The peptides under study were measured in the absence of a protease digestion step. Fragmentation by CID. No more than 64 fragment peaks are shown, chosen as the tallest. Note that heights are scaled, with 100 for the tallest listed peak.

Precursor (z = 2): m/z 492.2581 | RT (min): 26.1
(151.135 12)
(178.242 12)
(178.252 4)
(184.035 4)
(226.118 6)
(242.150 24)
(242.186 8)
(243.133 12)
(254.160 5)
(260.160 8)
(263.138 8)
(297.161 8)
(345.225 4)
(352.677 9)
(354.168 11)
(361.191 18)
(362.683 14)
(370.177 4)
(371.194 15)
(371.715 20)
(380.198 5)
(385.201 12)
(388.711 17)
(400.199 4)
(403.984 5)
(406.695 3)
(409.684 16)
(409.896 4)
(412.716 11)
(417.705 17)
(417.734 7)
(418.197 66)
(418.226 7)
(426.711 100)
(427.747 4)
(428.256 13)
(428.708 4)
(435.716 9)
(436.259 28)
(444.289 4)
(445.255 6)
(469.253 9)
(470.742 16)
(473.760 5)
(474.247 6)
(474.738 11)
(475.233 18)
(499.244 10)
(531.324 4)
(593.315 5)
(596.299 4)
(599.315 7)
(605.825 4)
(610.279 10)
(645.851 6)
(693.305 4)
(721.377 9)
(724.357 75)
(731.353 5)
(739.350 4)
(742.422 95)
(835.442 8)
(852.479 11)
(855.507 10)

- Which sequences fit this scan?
  MPRGGPQQL, 0.99

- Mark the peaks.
  int PQ	226.118
y2-H2O	242.150
y2-NH3	243.133
int PR	254.160
y2	260.160
b7-NH3 2+	354.168
b7 2+	362.683
y3-NH3	371.194
b3	385.201
b8-H2O 2+	417.705
b8-NH3 2+	418.197
y8-NH3 2+	418.226
b8 2+	426.711
b5	499.244
int PRGGPQ	593.315
b6	596.299
y6	599.315
b7	724.357
y8-NH3	835.442
y8	852.479

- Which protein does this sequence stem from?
  RIMS-binding protein 3A (RIMBP3, Q9UFD9), residues 1438 to 1446; number of other genes with the same peptide: 2.

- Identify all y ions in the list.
  y2, y6 and y8.

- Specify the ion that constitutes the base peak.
  That peak, m/z 426.711, is b8 2+: the first 8 residues (MPRGGPQQ), charge 2+.

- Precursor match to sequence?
  The deviation from the calculated m/z of 492.2582 is -0.2 ppm.